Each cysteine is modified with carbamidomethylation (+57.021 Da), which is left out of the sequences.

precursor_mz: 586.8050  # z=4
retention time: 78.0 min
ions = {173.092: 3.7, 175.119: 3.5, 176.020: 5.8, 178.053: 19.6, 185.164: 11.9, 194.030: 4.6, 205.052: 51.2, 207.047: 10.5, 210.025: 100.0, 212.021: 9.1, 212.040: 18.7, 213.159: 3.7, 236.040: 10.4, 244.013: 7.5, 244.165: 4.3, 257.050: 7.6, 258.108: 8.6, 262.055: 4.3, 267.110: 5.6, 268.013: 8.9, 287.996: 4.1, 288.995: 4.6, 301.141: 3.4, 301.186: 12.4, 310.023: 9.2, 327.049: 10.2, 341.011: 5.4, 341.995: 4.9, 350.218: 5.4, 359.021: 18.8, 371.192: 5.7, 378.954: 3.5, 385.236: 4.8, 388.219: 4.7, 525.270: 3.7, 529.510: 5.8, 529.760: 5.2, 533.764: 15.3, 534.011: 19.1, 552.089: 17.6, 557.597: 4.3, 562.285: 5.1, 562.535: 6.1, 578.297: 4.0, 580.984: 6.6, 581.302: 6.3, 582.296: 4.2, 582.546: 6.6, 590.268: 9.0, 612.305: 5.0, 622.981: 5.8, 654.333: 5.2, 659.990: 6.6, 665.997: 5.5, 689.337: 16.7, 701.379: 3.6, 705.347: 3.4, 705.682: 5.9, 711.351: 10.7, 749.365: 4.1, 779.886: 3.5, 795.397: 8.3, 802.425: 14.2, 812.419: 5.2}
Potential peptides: {"VLHEGLHNHHTEKSLSHSPGK": "90%"}
PTMs: none | Formula: C101H158N34O31 | Neutral mass: 2343.191 Da | Residues the ladder does not order: V1-L2, E4-H7, N8-H9, H10-K13, S14-L15, P19-K21
Ions assigned: 534.01 is y_19^4 13C | 533.76 is y_19^4 | 301.19 is y_3 | 185.16 is a_2 | 711.35 is y_19^3 | 795.40 is y_8-NH3 | 582.55 is precursor-NH3^4 | 371.19 is y_4-NH3 | 350.22 is b_3 | 812.42 is y_8 | 654.33 is y_12^2 | 612.31 is y_6 | 388.22 is y_4 | 582.30 is precursor-H2O^4 | 578.30 is b_15^3 | 213.16 is b_2 | 525.27 is y_5 | 779.89 is y_14^2

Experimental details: Organisms in this study: Homo sapiens and Mus musculus. The protease used was trypsin. Measurements were performed with Q Exactive as the instrument.